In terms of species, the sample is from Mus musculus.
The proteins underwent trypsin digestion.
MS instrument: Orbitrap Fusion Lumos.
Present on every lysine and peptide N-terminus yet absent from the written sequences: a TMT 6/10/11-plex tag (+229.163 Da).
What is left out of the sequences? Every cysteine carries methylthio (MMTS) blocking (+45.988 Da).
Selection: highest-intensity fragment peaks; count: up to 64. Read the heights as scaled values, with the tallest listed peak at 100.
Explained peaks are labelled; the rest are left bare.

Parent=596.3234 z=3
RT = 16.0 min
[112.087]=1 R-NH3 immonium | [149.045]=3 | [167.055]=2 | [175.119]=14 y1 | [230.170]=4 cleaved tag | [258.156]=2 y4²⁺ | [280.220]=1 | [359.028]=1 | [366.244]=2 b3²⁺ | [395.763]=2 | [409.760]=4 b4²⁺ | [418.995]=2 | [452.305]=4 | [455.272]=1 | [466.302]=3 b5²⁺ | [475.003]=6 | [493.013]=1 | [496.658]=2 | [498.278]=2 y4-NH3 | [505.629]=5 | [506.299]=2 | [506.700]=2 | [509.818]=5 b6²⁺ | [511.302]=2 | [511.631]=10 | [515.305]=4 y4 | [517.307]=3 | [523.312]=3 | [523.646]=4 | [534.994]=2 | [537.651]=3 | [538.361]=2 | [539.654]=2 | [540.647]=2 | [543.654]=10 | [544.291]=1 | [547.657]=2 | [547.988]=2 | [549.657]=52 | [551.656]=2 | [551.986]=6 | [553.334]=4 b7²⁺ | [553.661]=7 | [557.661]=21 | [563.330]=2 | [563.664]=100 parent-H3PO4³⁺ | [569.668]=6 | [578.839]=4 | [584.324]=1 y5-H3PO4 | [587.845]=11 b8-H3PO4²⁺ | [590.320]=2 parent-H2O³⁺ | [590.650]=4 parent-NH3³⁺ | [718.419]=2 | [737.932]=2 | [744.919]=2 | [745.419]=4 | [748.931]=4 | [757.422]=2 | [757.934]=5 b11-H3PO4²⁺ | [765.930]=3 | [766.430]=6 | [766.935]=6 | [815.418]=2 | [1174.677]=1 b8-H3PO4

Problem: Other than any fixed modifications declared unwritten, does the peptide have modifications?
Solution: Yes, the peptide bears phosphorylation on S8.

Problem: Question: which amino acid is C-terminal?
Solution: R, that is, arginine.

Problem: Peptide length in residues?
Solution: Its length is 12 residues.

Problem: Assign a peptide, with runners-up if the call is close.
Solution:
- KSGSISSS(ph)PSRR 0.98